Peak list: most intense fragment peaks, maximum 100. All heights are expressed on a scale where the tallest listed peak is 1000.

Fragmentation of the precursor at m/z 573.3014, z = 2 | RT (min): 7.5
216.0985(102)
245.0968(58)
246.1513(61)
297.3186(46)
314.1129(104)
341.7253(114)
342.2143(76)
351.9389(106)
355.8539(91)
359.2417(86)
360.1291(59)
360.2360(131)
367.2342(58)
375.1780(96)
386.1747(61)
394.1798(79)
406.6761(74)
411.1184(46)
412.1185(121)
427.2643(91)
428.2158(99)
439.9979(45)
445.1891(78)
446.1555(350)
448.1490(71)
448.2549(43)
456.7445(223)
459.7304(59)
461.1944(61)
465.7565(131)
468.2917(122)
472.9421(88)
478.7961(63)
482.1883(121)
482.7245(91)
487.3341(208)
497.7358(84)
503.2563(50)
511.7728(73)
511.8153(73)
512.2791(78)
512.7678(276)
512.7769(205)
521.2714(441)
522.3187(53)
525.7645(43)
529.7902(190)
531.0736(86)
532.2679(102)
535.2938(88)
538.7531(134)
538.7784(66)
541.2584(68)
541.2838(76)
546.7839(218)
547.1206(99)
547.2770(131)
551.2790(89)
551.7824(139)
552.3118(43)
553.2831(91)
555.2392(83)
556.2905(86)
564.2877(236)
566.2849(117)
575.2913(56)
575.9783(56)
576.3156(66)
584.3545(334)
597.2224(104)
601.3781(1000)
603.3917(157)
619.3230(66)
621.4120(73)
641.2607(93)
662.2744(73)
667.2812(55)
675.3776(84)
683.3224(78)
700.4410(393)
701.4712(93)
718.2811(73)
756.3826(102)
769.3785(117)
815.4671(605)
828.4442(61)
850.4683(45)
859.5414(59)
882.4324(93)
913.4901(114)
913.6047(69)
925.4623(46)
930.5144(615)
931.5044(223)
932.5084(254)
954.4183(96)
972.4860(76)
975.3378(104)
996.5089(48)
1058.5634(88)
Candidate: SQDDVNKIAR (very strong, 99%)
Modifications: none; Share of listed intensity explained: 44%; Order not shown by the fragments: A9-R10
Ion assignments: {"246.1513": "y2+", "359.2417": "y3+", "487.3341": "y4+", "601.3781": "y5+", "700.4410": "y6+", "815.4671": "y7+", "930.5144": "y8+", "465.7565": "y8++", "1058.5634": "y9+", "529.7902": "y9++", "216.0985": "b2+", "446.1555": "b4+", "394.1798": "b7++", "342.2143": "y3-NH3+", "584.3545": "y5-NH3+", "913.4901": "y8-NH3+", "456.7445": "y8-H2O++", "521.2714": "y9-NH3++", "641.2607": "b6-H2O+", "882.4324": "b8-H2O+", "564.2877": "parent-H2O++", "427.2643": "NKIA internal"}

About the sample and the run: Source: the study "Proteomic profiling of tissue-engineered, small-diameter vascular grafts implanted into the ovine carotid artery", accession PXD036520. Source organism: Ovis aries. The protease here was trypsin. Analysis was carried out on timsTOF Pro.